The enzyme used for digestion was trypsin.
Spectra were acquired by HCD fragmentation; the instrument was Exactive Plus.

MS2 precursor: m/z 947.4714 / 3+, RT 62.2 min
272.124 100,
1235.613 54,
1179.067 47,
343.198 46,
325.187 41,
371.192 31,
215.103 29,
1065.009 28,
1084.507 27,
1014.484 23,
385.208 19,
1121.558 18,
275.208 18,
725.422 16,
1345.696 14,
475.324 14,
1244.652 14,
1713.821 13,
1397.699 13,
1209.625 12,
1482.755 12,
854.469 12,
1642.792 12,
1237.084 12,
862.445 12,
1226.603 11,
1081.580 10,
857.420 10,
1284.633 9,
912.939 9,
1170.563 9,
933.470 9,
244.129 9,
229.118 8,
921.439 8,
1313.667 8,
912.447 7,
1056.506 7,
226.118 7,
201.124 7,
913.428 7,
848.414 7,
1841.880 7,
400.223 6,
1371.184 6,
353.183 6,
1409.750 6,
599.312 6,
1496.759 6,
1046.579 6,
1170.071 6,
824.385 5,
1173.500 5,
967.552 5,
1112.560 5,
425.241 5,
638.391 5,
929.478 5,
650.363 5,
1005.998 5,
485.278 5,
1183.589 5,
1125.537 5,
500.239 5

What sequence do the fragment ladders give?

Converting the precursor at m/z 947.4714 (3+) to neutral mass gives 2839.392 Da.

y series from the C-terminal end, starting value H2O + H+ (19.018):
y2 275.208: +256.190 = tentatively K + K
y4 475.324: +200.116 = a gap that could be L/I + S, or T + V
y5 638.391: +163.067 = Y
y6 725.422: +87.031 = S
y7 854.469: +129.047 = E
y8 967.552: +113.083 = L/I
y9 1081.580: +114.028 = N
y10 1244.652: +163.072 = Y
y11 1345.696: +101.044 = T
y12 1482.755: +137.059 = H
y13 1642.792: +160.037 = C(+57.02)
y14 1713.821: +71.029 = A
y15 1841.880: +128.059 = Q
Between the last y ion and the whole peptide (MH+): 998.52 = an unread stretch

b series | from N-terminus | start H+ (1.007):
b2 215.103: +214.096 = a gap that could be D + V
b3 272.124: +57.021 = G
b4 371.192: +99.068 = V
b6 599.312: +228.120 = a gap that could be D + L/I, or E + V

Across the two ladders, b 599.312 to the complement of y 1841.880: 400.21 = an unread stretch

Sequence with mass gaps: [214.096 Da]GV[228.120 Da][400.21 Da]QAC[Carbamidomethyl]HTYNLESY[200.116 Da][256.190 Da]. I and L are not distinguished.

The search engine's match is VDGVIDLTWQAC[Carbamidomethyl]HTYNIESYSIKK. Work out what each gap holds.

214.096: VD, 214.095 by calculation
228.120: ID, 228.111 by calculation
400.21: LTW, 400.211 by calculation
200.116: SI, 200.116 by calculation
256.190: KK, 256.190 by calculation
The peptide's calculated mass is 2839.385 Da.

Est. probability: 99%
Fragment matches: 201.124 [int(SI)] | 215.103 [b2+] | 229.118 [int(ID)] | 244.129 [a3+] | 272.124 [b3+] | 275.208 [y2+] | 343.198 [a4+] | 353.183 [b4-H2O+] | 371.192 [b4+] | 385.208 [int(DGVI)] | 475.324 [y4+] | 599.312 [b6+] | 638.391 [y5+] | 725.422 [y6+] | 848.414 [y14-H2O++] | 854.469 [y7+] | 857.420 [y14++] | 912.447 [y15-H2O++] | 912.939 [y15-NH3++] | 921.439 [y15++] | 967.552 [y8+] | 1014.484 [y16++] | 1056.506 [y17-NH3++] | 1065.009 [y17++] | 1081.580 [y9+] | 1112.560 [y18-H2O++] | 1121.558 [y18++] | 1170.071 [y19-H2O++] | 1170.563 [y19-NH3++] | 1179.067 [y19++] | 1226.603 [y20-H2O++] | 1235.613 [y20++] | 1244.652 [y10+] | 1313.667 [y22++] | 1345.696 [y11+] | 1371.184 [y23++] | 1482.755 [y12+] | 1642.792 [y13+] | 1713.821 [y14+] | 1841.880 [y15+]